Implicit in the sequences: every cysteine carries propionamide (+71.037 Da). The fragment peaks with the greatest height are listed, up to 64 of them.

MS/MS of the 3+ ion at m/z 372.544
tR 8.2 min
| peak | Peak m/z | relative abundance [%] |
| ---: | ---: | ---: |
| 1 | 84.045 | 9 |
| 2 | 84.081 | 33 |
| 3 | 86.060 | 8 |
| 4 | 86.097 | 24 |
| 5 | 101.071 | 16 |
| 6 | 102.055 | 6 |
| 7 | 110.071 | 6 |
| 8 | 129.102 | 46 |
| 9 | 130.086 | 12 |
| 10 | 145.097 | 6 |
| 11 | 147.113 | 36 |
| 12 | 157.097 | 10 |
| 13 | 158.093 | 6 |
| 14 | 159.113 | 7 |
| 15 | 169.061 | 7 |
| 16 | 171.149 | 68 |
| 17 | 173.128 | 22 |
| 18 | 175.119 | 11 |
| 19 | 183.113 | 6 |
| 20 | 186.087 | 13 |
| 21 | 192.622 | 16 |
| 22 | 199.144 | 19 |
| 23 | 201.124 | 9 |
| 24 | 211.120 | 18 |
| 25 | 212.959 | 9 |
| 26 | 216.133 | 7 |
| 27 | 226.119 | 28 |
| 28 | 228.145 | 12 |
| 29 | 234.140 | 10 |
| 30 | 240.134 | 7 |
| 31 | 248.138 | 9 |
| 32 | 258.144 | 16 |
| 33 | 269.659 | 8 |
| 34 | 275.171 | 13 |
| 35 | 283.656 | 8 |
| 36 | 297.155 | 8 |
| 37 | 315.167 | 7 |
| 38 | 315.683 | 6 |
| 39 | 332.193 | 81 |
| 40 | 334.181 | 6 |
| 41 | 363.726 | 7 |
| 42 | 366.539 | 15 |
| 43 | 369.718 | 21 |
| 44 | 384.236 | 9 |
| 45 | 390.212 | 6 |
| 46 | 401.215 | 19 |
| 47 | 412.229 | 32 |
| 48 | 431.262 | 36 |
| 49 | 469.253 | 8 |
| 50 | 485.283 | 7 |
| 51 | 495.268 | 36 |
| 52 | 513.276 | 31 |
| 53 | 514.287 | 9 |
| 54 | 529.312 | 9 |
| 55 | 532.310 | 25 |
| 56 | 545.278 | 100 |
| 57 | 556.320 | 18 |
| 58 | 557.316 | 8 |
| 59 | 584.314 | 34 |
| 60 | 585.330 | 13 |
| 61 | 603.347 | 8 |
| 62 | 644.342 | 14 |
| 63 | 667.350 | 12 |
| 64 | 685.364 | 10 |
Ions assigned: Q-NH3 immonium (84.045), K-NH3 immonium (84.081), Q immonium (101.071), y1-H2O (129.102), y1-NH3 (130.086), y1 (147.113), int. VG (157.097), int. GQ-CO (158.093), int. TV-CO (173.128), int. TV-H2O (183.113), int. GQ (186.087), int. TV (201.124), b2-NH3 (211.120), y4^2 (216.133), b2 (228.145), b5-H2O^2 (248.138), y2-NH3 (258.144), y2 (275.171), b6-H2O^2 (283.656), y3-NH3 (315.167), y3 (332.193), b7-H2O^2 (334.181), prec-H2O^3 (366.539), a4 (384.236), b4 (412.229), y4 (431.262), a5 (485.283), b5-H2O (495.268), b5 (513.276), y10-NH3^2 (514.287), y5 (532.310), a6 (556.320), b6 (584.314), y6-H2O (585.330), y6 (603.347), b7-H2O (667.350), b7 (685.364)
Candidate sequences: {"ARP[+15.9949]ATATVGQK": 0.75, "anything else": 0.25}
Neutral mass: 1114.610 Da

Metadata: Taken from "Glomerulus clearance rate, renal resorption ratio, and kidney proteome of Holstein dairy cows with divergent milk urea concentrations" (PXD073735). Sampled organism(s): Bos taurus. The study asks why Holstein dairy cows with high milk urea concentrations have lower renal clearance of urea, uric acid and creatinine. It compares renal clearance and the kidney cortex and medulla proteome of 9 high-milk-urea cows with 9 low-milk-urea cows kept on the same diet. The sample: strain: German Holstein; material: kidney cortex and medulla; medium: total mixed ration, 15% crude protein. Peptides were generated by digestion with trypsin. Spectrometer: Q Exactive HF.